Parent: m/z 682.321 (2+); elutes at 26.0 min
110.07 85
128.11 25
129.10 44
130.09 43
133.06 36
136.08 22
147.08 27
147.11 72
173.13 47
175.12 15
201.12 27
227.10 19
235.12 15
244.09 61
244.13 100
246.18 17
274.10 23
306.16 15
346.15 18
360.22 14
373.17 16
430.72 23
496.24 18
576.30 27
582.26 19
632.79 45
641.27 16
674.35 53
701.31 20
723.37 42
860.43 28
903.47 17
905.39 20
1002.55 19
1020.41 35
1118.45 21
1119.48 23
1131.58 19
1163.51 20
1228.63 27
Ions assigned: {"147.11": "y1 +K", "246.18": "y2 +V", "360.22": "y3 +N", "576.30": "y5 +TD", "723.37": "y6 +F", "860.43": "y7 +H", "430.72": "y7^2", "496.24": "y8^2 +M", "1163.51": "y10 +GD", "582.26": "y10^2", "632.79": "y11^2 +T", "201.12": "b2 +VT", "373.17": "b4 +GD", "641.27": "b6 +MH", "1118.45": "b10", "129.10": "y1-H2O", "130.09": "y1-NH3", "173.13": "a2", "274.10": "internal-TGD", "110.07": "Imm-H"}
Sequence: VTGDMHFTDNVK
Assignment confidence: 99%
Modified residues: none; Calculated monoisotopic mass: 1362.6238 Da; Matched intensity: 52%; Bond coverage: 9 of 11; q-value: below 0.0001; Measured neutral mass: 1362.627 Da

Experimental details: Digestion: trypsin. Fragmentation method: HCD.